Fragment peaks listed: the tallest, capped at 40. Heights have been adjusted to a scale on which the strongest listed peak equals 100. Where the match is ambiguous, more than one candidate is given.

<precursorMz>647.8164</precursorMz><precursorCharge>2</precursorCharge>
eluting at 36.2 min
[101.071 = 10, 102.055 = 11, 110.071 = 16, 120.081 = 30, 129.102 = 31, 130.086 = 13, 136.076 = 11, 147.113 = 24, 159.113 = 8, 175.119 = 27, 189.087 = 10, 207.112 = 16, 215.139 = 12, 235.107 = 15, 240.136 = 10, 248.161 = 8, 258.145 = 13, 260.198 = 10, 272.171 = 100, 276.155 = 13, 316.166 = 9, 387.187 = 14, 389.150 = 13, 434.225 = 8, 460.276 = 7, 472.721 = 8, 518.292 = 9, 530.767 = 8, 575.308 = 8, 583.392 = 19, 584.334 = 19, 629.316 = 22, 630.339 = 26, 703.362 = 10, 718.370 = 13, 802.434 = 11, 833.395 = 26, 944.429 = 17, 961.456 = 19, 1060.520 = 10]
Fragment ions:
101.071: imm(Q)
102.055: imm(E)
120.081: imm(F)
129.102: y1-18
130.086: y1-17
147.113: y1
207.112: a2
235.107: b2
316.166: b3-18
472.721: y8-17^2+
518.292: y4
530.767: y9^2+
629.316: y5-18
718.370: y6
833.395: y7
944.429: y8-17
961.456: y8
1060.520: y9
Shortlist: {"FSVQDAENEKK": 0.98}
PTMs: none | Elemental formula: C55H87N15O21 | Theoretical neutral mass: 1293.6201 Da | Explained intensity: 44% | Bonds covered: 6 of 10 | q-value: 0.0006 | Source protein: Zinc transporter ZIP10 (Slc39a10, Q6P5F6) | Organism: Mus musculus | Measured neutral mass: 1293.618 Da | Order not fixed by the main ion series: F1-S2, A6-E7, N8-K10

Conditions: Species sampled: Mus musculus. Sample details: material: whole brain; genotype: wild type (Grb2 fl/fl control). The digest was prepared with trypsin. Mass spectrometer: Q Exactive Plus. Fragmentation method: HCD.